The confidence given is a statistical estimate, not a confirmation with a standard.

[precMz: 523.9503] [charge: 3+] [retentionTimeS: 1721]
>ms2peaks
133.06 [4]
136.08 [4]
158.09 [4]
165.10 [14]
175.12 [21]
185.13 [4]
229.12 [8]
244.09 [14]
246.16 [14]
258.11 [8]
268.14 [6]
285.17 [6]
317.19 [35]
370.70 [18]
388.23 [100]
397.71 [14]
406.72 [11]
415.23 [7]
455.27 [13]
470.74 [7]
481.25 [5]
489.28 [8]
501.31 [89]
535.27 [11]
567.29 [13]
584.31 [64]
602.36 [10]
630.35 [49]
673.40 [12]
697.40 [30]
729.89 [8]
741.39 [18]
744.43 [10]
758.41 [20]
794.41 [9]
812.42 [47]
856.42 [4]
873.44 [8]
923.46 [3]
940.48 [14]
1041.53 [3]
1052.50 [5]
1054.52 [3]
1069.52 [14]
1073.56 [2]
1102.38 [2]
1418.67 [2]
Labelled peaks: 175.12 [y1+] | 246.16 [y2+] | 317.19 [y3+] | 388.23 [y4+] | 501.31 [y5+] | 630.35 [y6+] | 758.41 [y7+] | 873.44 [y8+] | 285.17 [b2+] | 455.27 [b4+] | 584.31 [b5+] | 697.40 [b6+] | 812.42 [b7+] | 406.72 [b7++] | 940.48 [b8+] | 470.74 [b8++] | 1069.52 [b9+] | 535.27 [b9++] | 158.09 [y1-NH3+] | 741.39 [y7-NH3+] | 370.70 [y7-H2O++] | 856.42 [y8-NH3+] | 268.14 [b2-NH3+] | 567.29 [b5-NH3+] | 794.41 [b7-H2O+] | 397.71 [b7-H2O++] | 923.46 [b8-NH3+] | 1052.50 [b9-NH3+] | 1041.53 [a9+] | 185.13 [int LA] | 229.12 [int LD] | 244.09 [int DQ] | 258.11 [int QE]
Possible peptides:
#1 QRVAELDQELAAAR - 99%
Elemental formula: C65H112N22O23
Precursor error: +1.3 ppm
Matched intensity: 88%
Source protein: Cell wall synthesis protein Wag31 (wag31, A0R006)
Position in protein: 51-64
Species: Mycolicibacterium smegmatis
Precursor neutral mass: 1568.829 Da
Likely interfering peptide: FQGFEVHTASNGAAALDKAR (4+, m/z 523.27): 489.28 [y4+] | 602.36 [y5+] | 673.40 [y6+] | 744.43 [y7+] | 1073.56 [y11+]

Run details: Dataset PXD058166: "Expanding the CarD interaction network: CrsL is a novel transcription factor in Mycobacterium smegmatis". The sample was obtained from Mycolicibacterium smegmatis. Anti-FLAG M2 resin immunoprecipitation from lysates, elution with 3x FLAG peptide, tryptic digestion; nanoLC on Acclaim PepMap100 50 cm column coupled to Orbitrap Fusion Lumos, label-free. Sample conditions: material: cells; genotype: wild type (untagged); time: stationary phase (24 h); medium: Middlebrook 7H9 with 0.2% glycerol and 0.05% Tween 80; extract: anti-FLAG immunoprecipitation eluate. The digesting enzyme was trypsin. Acquisition details: instrument Orbitrap Fusion Lumos, fragmentation HCD.